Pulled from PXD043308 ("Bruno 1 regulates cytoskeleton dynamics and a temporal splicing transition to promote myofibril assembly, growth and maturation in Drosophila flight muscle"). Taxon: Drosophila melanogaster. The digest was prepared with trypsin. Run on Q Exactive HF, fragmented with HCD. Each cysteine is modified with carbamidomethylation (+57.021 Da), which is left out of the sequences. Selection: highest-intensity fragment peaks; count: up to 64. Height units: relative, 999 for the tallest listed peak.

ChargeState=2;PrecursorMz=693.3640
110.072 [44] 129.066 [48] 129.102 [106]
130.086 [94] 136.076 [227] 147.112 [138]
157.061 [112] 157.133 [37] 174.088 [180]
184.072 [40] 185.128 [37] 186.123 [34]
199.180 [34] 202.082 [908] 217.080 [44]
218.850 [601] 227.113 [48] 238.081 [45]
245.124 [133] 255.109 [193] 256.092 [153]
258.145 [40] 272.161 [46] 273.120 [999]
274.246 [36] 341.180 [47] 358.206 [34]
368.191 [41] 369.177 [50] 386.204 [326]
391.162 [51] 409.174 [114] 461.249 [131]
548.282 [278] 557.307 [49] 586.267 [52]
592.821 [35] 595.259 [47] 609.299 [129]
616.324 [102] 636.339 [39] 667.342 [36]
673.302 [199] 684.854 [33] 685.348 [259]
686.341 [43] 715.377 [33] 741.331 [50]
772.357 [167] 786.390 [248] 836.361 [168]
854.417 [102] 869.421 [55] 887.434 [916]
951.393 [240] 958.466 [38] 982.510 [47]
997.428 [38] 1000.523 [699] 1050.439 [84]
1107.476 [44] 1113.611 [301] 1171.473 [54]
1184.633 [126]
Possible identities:
1) NSALITTHSWQK | 0.99
Mods: none; Calculated mass: 1384.7099 Da; Mass error: +2.5 ppm; Cleavages seen: 10 of 11; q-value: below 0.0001; Source protein: Cytochrome b5-related protein (Cyt-b5-r, P19967); Location: 20-31
Peak annotations: 147.112: y1, 461.249: y3, 548.282: y4, 685.348: y5, 786.390: y6, 887.434: y7, 1000.523: y8, 1113.611: y9, 557.307: y9++, 1184.633: y10, 592.821: y10++, 636.339: y11++, 202.082: b2, 273.120: b3, 386.204: b4, 129.102: y1-H2O, 130.086: y1-NH3, 258.145: y2-NH3, 667.342: y5-H2O, 869.421: y7-H2O, 982.510: y8-H2O, 184.072: b2-H2O, 255.109: b3-H2O, 256.092: b3-NH3, 368.191: b4-H2O, 369.177: b4-NH3, 174.088: a2, 245.124: a3, 358.206: a4, 684.854: precursor-NH3++, 157.133: int(AL-CO), 185.128: int(AL), 272.161: int(SAL), 110.072: immonium H